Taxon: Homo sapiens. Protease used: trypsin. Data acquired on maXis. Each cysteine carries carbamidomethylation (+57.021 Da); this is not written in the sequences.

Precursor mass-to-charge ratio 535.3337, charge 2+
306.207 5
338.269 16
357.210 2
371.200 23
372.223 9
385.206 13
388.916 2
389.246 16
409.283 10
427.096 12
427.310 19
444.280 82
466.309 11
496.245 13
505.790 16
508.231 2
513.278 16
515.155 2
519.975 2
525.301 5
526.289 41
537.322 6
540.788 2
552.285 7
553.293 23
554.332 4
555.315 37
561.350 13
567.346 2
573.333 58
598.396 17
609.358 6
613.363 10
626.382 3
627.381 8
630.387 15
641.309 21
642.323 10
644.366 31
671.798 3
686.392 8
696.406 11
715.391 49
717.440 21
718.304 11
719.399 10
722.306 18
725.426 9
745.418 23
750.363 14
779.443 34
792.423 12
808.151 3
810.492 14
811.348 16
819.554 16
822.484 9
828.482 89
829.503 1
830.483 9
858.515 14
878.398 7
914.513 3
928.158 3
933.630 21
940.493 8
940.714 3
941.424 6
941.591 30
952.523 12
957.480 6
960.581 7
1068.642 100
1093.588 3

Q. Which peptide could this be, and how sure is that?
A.
* KLLAAEPLSK [very strong, 98%]

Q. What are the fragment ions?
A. [(385.206, "int(LAAE)"), (409.283, "b4-NH3"), (444.280, "y4"), (555.315, "y5-H2O"), (573.333, "y5"), (609.358, "b6-NH3"), (626.382, "b6"), (644.366, "y6"), (715.391, "y7"), (828.482, "y8")]